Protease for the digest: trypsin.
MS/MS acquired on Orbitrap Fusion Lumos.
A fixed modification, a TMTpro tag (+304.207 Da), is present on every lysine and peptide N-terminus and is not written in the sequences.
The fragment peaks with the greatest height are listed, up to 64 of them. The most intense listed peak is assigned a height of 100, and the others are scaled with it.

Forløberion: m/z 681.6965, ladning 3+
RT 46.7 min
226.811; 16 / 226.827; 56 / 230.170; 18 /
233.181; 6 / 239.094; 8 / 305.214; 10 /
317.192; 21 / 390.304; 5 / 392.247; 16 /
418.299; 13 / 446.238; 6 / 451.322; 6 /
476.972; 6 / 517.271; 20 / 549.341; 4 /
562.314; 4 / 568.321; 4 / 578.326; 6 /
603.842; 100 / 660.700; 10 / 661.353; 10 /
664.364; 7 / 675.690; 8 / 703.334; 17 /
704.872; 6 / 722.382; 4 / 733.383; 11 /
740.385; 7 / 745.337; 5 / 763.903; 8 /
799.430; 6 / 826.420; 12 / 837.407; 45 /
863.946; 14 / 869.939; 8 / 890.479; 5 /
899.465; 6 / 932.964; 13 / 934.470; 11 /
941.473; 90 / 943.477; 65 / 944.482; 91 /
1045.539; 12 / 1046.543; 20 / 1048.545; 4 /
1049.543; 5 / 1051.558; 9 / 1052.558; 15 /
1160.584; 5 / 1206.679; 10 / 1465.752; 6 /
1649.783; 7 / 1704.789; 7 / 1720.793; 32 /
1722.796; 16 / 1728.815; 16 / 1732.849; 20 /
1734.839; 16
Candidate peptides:
#1 SWGSDAKGEAEAAR (99%)
Chemical formula: C75[13C]14H141N21[15N]4O29
Calculated mass: 2042.0678 Da
Intensity explained: 35%
Backbone bonds with an ion: 11 of 13
Explained peaks:
305.214	intact tag
317.192	y3
392.247	b1
446.238	y4
517.271	y5
568.321	y8++
578.326	b2
603.842	y9++
661.353	y10++
675.690	p-H2O+++
703.334	y7
704.872	y11++
722.382	b4
733.383	y12++
763.903	b9++
799.430	b10++
826.420	y13++
837.407	b5
863.946	b11++
899.465	b12++
1206.679	y9
1465.752	y12